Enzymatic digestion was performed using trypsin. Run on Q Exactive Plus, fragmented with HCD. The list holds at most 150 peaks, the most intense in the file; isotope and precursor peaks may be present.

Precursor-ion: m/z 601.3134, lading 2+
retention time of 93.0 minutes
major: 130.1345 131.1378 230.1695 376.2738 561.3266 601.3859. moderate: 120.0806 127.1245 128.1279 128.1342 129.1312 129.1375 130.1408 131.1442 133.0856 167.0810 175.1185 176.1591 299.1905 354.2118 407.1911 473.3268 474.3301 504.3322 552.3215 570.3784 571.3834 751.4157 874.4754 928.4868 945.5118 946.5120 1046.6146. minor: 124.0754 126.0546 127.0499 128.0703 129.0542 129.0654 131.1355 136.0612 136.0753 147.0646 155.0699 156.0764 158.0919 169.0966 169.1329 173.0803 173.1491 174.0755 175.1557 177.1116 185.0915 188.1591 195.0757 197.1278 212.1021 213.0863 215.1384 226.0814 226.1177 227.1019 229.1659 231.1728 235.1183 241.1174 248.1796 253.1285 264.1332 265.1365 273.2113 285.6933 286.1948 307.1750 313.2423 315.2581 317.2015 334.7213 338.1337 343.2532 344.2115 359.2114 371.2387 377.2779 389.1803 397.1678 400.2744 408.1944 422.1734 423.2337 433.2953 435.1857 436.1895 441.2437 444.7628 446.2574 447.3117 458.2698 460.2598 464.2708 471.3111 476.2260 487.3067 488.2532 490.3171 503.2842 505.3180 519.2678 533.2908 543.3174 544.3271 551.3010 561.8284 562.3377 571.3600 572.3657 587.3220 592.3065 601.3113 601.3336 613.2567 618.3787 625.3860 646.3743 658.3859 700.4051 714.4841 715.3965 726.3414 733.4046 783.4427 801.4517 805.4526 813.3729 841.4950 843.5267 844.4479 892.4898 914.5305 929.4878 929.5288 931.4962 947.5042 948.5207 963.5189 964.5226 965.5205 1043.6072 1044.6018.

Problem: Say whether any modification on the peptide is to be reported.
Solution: Yes, modified as follows: a TMT 6/10/11-plex tag on the N-terminus and phosphorylation on S1.

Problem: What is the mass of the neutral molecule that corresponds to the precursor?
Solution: It comes to 1200.612 Da, via (m/z − 1.00728) × 2.

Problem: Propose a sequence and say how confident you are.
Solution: [TMT6plex]-S[Phospho]FSISPVR (99%)

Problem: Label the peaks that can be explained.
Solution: 175.1185 y1, 371.2387 y3, 458.2698 y4, 571.3600 y5, 658.3859 y6, 805.4526 y7, 397.1678 b1, 158.0919 y1-NH3, 354.2118 y3-NH3, 441.2437 y4-NH3, 446.2574 b2-H3PO4, 533.2908 b3-H3PO4, 613.2567 b3-H2O, 646.3743 b4-H3PO4, 726.3414 b4-H2O, 733.4046 b5-H3PO4, 813.3729 b5-H2O, 929.5288 b7-H3PO4, 552.3215 parent-H3PO4 2+, 592.3065 parent-H2O 2+, 601.3113 parent 2+, 120.0806 immonium F, 230.1695 whole tag, 127.1245 reporter, 128.1279 reporter, 128.1342 reporter, 129.1312 reporter, 129.1375 reporter, 130.1345 reporter, 130.1408 reporter, 131.1355 reporter, 131.1378 reporter, 131.1442 reporter, 231.1728 whole tag isotope, 572.3657 y5 isotope